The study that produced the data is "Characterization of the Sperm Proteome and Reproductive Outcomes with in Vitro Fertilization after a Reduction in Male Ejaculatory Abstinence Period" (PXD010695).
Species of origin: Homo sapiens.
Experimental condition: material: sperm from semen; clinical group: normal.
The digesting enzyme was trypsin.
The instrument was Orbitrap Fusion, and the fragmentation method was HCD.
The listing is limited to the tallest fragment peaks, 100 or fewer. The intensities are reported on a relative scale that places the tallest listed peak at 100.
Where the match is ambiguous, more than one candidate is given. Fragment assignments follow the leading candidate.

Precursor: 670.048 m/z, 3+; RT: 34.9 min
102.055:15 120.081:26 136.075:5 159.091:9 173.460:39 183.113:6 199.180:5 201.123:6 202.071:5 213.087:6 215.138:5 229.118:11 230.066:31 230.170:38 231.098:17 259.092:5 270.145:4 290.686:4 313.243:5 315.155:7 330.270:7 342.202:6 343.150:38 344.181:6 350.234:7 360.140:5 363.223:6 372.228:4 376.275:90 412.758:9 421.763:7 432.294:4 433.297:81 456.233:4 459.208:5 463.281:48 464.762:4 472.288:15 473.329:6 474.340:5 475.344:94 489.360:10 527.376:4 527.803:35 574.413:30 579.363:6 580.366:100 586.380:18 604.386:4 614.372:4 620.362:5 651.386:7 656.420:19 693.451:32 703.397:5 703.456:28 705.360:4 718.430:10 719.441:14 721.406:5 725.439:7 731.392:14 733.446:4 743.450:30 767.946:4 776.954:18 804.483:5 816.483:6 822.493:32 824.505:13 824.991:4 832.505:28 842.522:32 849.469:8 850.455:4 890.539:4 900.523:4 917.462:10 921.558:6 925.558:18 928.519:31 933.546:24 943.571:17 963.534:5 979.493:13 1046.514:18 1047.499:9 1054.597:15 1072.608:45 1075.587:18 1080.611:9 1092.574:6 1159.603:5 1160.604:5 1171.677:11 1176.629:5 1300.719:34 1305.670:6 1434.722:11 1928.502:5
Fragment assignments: 376.28 is y1 | 475.34 is y2 | 574.41 is y3 | 703.46 is y4 | 832.51 is y5 | 933.55 is y6 | 1080.61 is y7 | 928.52 is b5 | 464.76 is b5++ | 1075.59 is b6 | 1176.63 is b7 | 1305.67 is b8 | 1434.72 is b9 | 1159.60 is b7-NH3 | 900.52 is a5 | 342.20 is int ILD | 360.14 is int TEE | 459.21 is int TEEV | 102.06 is Imm-E | 120.08 is Imm-F | 230.17 is tag ion | 1160.60 is b7-NH3 13C
Interpretation: [+229.1629]-EILDK[+100.0160]FTEEVVK[+229.1629], probability 90%
PTMs: a TMT 6/10/11-plex tag on the N-terminus, succinylation on K5 and a TMT 6/10/11-plex tag on K12
Elemental formula: C86[13C]8H152N16[15N]2O29
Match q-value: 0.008
Protein: 4-trimethylaminobutyraldehyde dehydrogenase (ALDH9A1, P49189)
Species: Homo sapiens